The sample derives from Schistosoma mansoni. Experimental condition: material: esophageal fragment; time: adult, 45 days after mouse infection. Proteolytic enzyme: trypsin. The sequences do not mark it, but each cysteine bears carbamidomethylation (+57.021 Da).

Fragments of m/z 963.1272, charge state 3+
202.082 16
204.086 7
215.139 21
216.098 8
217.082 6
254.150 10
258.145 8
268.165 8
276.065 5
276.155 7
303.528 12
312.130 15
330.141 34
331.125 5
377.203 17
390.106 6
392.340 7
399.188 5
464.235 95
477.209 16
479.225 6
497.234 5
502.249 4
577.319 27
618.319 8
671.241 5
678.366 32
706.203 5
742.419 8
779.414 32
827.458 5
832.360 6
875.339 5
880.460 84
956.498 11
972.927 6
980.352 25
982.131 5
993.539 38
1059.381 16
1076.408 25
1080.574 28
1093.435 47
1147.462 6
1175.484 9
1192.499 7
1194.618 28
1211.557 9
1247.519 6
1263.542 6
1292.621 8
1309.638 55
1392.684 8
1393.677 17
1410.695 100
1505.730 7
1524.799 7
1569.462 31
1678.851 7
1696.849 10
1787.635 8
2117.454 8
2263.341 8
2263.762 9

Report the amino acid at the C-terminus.
K, that is, lysine.

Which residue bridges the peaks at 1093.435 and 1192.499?
Gap of 99.064 observed, consistent with residue mass 99.068 for valine (V).

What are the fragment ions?
202.082 (b2) | 215.139 (int TL) | 216.098 (int SQ) | 217.082 (int TD) | 258.145 (y2-H2O) | 276.065 (int DC) | 276.155 (y2) | 312.130 (b3-H2O) | 330.141 (b3) | 331.125 (int TDN) | 377.203 (y3) | 390.106 (int NDC) | 464.235 (y4) | 477.209 (b4) | 577.319 (y5) | 678.366 (y6) | 779.414 (y7) | 880.460 (y8) | 980.352 (b8) | 993.539 (y9) | 1076.408 (b9-NH3) | 1080.574 (y10) | 1093.435 (b9) | 1175.484 (b10-NH3) | 1192.499 (b10) | 1194.618 (y11) | 1263.542 (b11) | 1292.621 (y12-NH3) | 1309.638 (y12) | 1392.684 (y13-H2O) | 1393.677 (y13-NH3) | 1410.695 (y13) | 1678.851 (y16-NH3)

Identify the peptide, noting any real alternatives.
NSQFNDCNLVATLTDNSLTTTISTEK
Confidence: very strong, 99%

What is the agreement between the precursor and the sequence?
By calculation the m/z is 963.1257, which means an error of +1.5 ppm.